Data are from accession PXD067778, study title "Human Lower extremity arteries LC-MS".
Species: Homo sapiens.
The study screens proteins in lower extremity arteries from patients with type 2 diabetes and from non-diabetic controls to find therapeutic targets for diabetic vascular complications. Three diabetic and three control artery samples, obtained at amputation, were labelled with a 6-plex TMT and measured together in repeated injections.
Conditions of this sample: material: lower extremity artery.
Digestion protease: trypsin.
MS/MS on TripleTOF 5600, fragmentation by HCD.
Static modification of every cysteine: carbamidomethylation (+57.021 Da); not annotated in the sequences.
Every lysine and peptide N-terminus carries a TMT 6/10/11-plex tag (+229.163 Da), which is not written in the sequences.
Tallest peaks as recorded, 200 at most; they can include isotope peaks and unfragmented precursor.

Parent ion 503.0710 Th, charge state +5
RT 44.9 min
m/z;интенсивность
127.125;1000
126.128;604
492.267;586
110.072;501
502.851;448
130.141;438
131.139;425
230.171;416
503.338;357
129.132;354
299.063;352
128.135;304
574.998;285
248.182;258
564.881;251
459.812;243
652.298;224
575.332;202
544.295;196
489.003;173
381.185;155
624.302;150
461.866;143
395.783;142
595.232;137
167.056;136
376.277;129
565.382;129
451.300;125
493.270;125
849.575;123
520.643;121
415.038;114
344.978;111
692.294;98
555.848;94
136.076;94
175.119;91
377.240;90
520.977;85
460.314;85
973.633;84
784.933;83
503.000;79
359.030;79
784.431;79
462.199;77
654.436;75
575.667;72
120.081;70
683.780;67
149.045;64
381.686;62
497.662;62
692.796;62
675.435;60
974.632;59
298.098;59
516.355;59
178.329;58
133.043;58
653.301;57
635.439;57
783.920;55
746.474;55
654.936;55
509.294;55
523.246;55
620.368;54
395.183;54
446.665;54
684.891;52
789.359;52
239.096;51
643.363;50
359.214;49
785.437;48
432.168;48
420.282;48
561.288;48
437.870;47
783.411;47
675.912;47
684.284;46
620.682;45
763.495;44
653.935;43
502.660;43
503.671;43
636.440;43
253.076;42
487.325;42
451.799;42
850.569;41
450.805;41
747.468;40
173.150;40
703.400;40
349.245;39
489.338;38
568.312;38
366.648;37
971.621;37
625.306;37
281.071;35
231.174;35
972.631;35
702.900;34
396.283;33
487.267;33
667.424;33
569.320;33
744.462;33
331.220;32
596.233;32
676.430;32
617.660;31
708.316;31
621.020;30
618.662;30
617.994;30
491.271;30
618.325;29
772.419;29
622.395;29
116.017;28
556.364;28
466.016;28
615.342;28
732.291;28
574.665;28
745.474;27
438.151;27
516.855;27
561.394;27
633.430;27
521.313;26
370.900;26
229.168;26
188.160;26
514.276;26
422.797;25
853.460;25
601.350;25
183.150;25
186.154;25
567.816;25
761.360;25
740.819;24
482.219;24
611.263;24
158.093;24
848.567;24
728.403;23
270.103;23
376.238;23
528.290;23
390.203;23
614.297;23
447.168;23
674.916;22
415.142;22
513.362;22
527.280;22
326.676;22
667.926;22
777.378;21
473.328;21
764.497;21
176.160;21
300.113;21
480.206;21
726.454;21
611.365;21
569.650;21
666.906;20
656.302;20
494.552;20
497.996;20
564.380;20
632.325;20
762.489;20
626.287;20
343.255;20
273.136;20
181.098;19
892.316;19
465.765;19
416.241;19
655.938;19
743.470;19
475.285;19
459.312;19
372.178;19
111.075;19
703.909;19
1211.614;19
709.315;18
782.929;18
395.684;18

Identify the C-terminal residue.
K = lysine.

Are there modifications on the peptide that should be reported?
No, none to report.

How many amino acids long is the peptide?
14 residues in total.

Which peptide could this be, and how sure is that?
{"FDCHYCRDPLQGKK": "99%"}

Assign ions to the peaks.
y1 at 376.277; y3++ at 395.783; y4++ at 459.812; y5++ at 516.355; y6++ at 564.881; y7++ at 622.395; y9+++ at 520.643; y10+++ at 574.998; y11+++ at 620.682; b1 at 377.240; b2 at 492.267; b3 at 652.298; b4 at 789.359; b4++ at 395.183; b8++ at 692.294; b8+++ at 461.866; b9++ at 740.819; y4-NH3++ at 451.300; y6-NH3++ at 556.364; b8-NH3++ at 683.780; a1 at 349.245; a3 at 624.302; a4 at 761.360; int CH-CO at 270.103; int CH at 298.098; int CRD at 432.168; int YCR at 480.206; int YCRD at 595.232; H immonium at 110.072; F immonium at 120.081; C(cam) immonium at 133.043; Y immonium at 136.076; cleaved tag at 230.171; reporter ion at 126.128; reporter ion at 127.125; reporter ion at 128.135; reporter ion at 129.132; reporter ion at 130.141; reporter ion at 131.139; H immonium 13C at 111.075; cleaved tag 13C at 231.174; b4++ 13C at 395.684; y3++ 13C at 396.283; y4-NH3++ 13C at 451.799; y4++ 13C at 460.314; b8+++ 13C at 462.199; b2 13C at 493.270; y5++ 13C at 516.855; y9+++ 13C at 520.977; y9+++ 13C2 at 521.313; y6++ 13C at 565.382; y10+++ 13C at 575.332; y10+++ 13C2 at 575.667; int YCRD 13C at 596.233; y11+++ 13C at 621.020; a3 13C at 625.306; b3 13C at 653.301; b8-NH3++ 13C at 684.284; b8++ 13C at 692.796

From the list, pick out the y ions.
y1, y3, y4, y5, y6, y7, y9, y10 and y11.

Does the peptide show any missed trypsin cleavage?
Cleavage did not occur after R7 and K13; the total is 2.

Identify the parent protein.
Four and a half LIM domains protein 1 (FHL1, Q13642), residues 5 to 18.